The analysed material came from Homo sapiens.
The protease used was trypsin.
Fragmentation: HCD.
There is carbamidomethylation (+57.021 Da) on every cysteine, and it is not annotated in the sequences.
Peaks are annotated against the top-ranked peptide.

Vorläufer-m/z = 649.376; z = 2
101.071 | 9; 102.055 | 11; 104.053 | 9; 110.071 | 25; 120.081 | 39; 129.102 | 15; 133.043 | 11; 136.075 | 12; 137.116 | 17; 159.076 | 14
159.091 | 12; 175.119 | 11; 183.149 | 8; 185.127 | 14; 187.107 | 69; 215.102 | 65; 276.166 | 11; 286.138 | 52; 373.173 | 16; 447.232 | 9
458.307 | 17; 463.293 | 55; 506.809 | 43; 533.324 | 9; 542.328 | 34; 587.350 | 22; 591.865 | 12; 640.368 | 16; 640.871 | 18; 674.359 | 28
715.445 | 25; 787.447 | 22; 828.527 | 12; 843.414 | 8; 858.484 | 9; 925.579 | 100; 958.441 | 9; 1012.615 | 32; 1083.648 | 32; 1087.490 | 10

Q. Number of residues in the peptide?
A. Its length is 12 residues.

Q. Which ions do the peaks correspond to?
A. [(925.58, "y8+"), (187.11, "a2+"), (215.10, "b2+"), (463.29, "y8++"), (286.14, "b3+"), (506.81, "y9++"), (542.33, "y10++"), (1083.65, "y10+"), (1012.62, "y9+"), (715.45, "y6+"), (587.35, "y5+"), (640.87, "p-H2O++ 13C"), (458.31, "y4+"), (373.17, "b4+"), (640.37, "p-H2O++"), (159.08, "internal AS"), (828.53, "y7+"), (591.87, "y11++"), (175.12, "y1+"), (102.06, "immonium E"), (533.32, "y10-H2O++")]

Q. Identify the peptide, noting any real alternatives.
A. DVASPLKELGLR (0.99)

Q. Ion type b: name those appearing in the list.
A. b2, b3 and b4.

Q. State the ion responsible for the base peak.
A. The ion y8+ gives the peak at m/z 925.579; it corresponds to the last 8 residues (PLKELGLR), charge 1+.

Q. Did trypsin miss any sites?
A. Total missed: 1 (after K7).